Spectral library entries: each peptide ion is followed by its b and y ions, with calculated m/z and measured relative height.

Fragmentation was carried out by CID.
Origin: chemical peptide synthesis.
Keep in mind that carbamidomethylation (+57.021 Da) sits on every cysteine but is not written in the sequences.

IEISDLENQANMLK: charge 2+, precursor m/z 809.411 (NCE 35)
243.134 9 b2
260.197 2 y2
356.218 2 b3
391.237 3 y3
443.250 1 b4
474.234 2 y8++
505.280 7 y4
558.277 7 b5
576.317 6 y5
588.290 4 y10++
671.361 6 b6
688.348 13 y12++
704.376 9 y6
800.404 100 b7
818.419 7 y7
914.447 1 b8
947.461 8 y8
1042.505 3 b9
1060.546 6 y9
1113.542 41 b10
1175.573 3 y10
1227.585 5 b11
1262.604 9 y11
1358.626 5 b12
1375.689 16 y12
1471.710 4 b13
1504.731 1 y13

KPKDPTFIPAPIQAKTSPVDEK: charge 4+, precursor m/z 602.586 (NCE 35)
177.629 1 b3++
189.448 1 b5+++
196.095 1 y3++
223.131 1 b6+++
226.155 1 b2
235.142 1 b4++
272.153 1 b7+++
276.155 3 y2
283.668 1 b5++
294.155 1 y5++
301.831 1 y8+++
309.848 1 b8+++
325.510 1 y9+++
334.192 1 b6++
342.199 1 b9+++
354.250 1 b3
365.878 1 b10+++
368.196 1 y10+++
388.195 1 y7++
391.182 1 y3
405.891 1 y11+++
407.727 4 b7++
435.924 1 b12+++
438.242 1 y12+++
452.243 1 y8++
461.921 1 y13+++
464.269 55 b8++
469.277 1 b4
487.761 1 y9++
490.251 1 y4
494.272 62 y14+++
502.289 1 b14+++
512.795 2 b9++
531.966 7 y15+++
548.313 2 b10++
551.791 1 y10++
566.330 1 b5
578.670 1 b16+++
587.304 1 y5
596.840 1 b11++
607.680 1 b17+++
608.333 1 y11++
614.672 1 y17+++
647.023 1 y18+++
653.382 1 b12++
656.859 11 y12++
667.377 2 b6
674.336 1 y6
685.365 1 y19+++
692.378 4 y13++
711.397 6 b20+++
717.411 1 b13++
728.063 1 y20+++
740.904 100 y14++
752.930 1 b14++
754.411 1 b21+++
760.414 6 y21+++
775.383 1 y7
797.446 5 y15++
814.446 5 b7
867.501 1 b16++
870.980 3 y16++
903.478 1 y8
921.504 1 y17++
927.530 12 b8
959.543 1 b18++
970.030 1 y18++
974.515 1 y9
1027.544 1 y19++
1066.591 1 b20++
1091.591 1 y20++
1095.620 1 b10
1102.574 1 y10
1215.658 1 y11
1312.711 1 y12
1433.815 1 b13

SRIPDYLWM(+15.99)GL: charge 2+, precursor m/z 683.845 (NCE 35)
244.140 10 b2
336.159 23 y3
357.224 18 b3
423.229 2 b7++
454.277 2 b4
516.269 5 b8++
522.238 43 y4
569.304 16 b5
589.787 81 b9++
618.298 100 b10++
635.322 27 y5
640.329 26 y10++
732.367 21 b6
798.385 13 y6
845.452 55 b7
913.412 2 y7
1010.465 26 y8
1031.531 35 b8
1123.549 10 y9
1178.566 13 b9
1235.588 2 b10

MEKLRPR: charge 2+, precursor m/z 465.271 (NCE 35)
175.119 16 y1
261.090 11 b2
271.182 7 y4++
272.172 25 y2
329.689 93 b5++
335.230 100 y5++
378.215 6 b6++
389.185 10 b3
399.751 22 y6++
428.273 27 y3
502.269 12 b4
541.357 18 y4
658.370 24 b5
669.452 16 y5
755.423 8 b6
798.494 5 y6

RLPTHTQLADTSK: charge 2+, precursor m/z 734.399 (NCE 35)
234.145 7 y2
270.192 8 b2
335.193 42 y3
353.703 1 b6++
367.245 1 b3
381.703 1 y7++
417.733 16 b7++
432.227 5 y8++
450.219 18 y4
468.293 8 b4
474.275 28 b8++
500.757 8 y9++
509.793 24 b9++
521.257 20 y5
551.280 1 y10++
567.307 58 b10++
599.807 11 y11++
605.352 23 b5
617.831 14 b11++
634.341 25 y6
656.349 4 y12++
661.347 21 b12++
706.399 14 b6
762.399 6 y7
834.458 24 b7
863.447 16 y8
947.542 32 b8
1000.506 10 y9
1018.579 40 b9
1101.553 2 y10
1133.606 100 b10
1198.606 18 y11
1234.654 12 b11
1311.690 5 y12
1321.686 7 b12